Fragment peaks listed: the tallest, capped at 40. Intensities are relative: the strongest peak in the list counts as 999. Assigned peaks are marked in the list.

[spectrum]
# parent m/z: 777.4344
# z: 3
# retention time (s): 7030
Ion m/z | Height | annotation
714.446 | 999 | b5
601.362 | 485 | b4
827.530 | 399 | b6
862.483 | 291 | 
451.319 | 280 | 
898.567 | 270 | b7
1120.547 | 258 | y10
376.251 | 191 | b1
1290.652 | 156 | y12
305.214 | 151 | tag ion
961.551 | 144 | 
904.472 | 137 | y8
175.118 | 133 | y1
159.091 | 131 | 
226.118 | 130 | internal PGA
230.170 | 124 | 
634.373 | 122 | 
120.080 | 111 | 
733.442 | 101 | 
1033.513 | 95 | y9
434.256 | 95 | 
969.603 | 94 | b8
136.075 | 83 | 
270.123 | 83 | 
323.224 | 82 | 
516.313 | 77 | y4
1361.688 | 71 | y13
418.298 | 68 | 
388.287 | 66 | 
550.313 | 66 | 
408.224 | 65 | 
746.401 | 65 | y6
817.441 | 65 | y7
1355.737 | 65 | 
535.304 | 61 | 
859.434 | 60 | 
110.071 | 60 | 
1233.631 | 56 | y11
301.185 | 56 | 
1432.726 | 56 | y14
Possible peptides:
  (+304.21)-APGALLAAAGLSESATEIVER [99%]
Molecular formula: C95[13C]7H173N25[15N]2O34
Monoisotopic mass: 2329.2814 Da
Error: -0.0 ppm
Share of listed intensity explained: 64%
Bond coverage: 15 of 20
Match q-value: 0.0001
Protein's organism: Mus musculus
Measured neutral mass: 2329.281 Da
Order not shown by the fragments: P2-A4, T16-E17, I18-E20

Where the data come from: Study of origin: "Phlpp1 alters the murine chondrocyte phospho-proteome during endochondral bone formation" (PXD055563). Source organism: Mus musculus. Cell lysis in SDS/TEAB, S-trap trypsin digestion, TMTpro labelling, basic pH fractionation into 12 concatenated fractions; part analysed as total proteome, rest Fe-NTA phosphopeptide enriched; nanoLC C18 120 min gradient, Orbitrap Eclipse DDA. Sample conditions: material: chondrocytes; extract: total protein (unenriched); fraction: 08. The proteins had been digested by trypsin.